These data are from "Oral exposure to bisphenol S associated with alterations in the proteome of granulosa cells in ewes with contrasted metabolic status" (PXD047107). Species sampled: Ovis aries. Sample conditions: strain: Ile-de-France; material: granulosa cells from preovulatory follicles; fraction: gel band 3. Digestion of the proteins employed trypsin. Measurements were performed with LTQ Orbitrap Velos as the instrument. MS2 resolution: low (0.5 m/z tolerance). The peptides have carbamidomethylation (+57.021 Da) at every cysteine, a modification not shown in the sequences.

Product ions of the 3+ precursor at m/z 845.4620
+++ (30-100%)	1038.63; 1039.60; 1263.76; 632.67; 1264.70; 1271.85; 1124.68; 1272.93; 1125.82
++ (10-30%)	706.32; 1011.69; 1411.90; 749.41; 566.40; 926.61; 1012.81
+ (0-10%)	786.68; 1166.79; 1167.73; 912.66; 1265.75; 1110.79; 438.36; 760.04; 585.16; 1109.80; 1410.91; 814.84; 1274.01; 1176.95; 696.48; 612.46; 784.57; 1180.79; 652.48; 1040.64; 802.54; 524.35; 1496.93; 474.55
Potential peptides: {"KGTVLLADNVIFPGAPDFLEYVR": "99%"}
PTMs: none
Formula: C119H184N28O33
Mass error: +2.4 ppm
Explained intensity: 78%
Bond coverage: 10 of 22
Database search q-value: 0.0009
Residues the ladder does not order: K1-L6, D8-N9, P13-G14, P16-L19, E20-V22
Fragment ions: 566.40 y4, 612.46 b6, 632.67 y11 2+, 706.32 y12 2+, 749.41 b15 2+, 912.66 b9, 926.61 y16 2+, 1011.69 b10, 1012.81 b10 13C, 1038.63 y8, 1039.60 y8 13C, 1109.80 y9, 1124.68 y20 2+ or b11, 1166.79 y10 or y21-NH3 2+, 1180.79 b22 2+, 1263.76 y11, 1264.70 y11 13C, 1271.85 b12, 1272.93 b12 13C, 1410.91 y12, 1496.93 b15